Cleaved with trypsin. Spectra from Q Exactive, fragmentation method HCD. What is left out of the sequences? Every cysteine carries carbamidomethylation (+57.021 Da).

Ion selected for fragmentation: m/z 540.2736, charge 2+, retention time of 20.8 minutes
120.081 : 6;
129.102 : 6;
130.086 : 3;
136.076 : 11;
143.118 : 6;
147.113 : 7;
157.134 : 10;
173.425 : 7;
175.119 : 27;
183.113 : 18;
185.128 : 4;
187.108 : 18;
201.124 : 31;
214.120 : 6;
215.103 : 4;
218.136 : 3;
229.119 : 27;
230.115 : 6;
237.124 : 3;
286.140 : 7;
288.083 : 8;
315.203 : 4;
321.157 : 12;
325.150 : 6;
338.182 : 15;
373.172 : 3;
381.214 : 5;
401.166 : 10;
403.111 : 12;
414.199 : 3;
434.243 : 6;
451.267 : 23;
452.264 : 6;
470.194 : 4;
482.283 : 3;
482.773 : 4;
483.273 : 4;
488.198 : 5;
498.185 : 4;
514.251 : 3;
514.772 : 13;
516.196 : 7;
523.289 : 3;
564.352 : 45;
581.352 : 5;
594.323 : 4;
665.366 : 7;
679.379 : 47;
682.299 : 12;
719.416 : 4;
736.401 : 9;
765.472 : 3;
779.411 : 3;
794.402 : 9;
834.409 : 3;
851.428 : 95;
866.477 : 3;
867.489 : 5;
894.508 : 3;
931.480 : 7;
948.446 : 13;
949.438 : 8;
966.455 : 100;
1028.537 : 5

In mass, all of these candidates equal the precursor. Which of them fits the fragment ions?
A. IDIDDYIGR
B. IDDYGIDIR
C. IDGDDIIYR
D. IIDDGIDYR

Which one? C, IDGDDIIYR. Matches (b and y ions) = 4 for A, 5 for B, 12 for C and 4 for D.

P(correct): 99%
Peak annotations: immonium Y 136.076, y1 175.119, a2 201.124, b2 229.119, b3 286.140, DGD internal 288.083, y2-NH3 321.157, y2 338.182, a4 373.172, b4 401.166, DGDD internal 403.111, y3-NH3 434.243, y3 451.267, a5 488.198, b5-H2O 498.185, b5 516.196, y4 564.352, y5 679.379, y6 794.402, y7-NH3 834.409, y7 851.428, y8-H2O 948.446, y8 966.455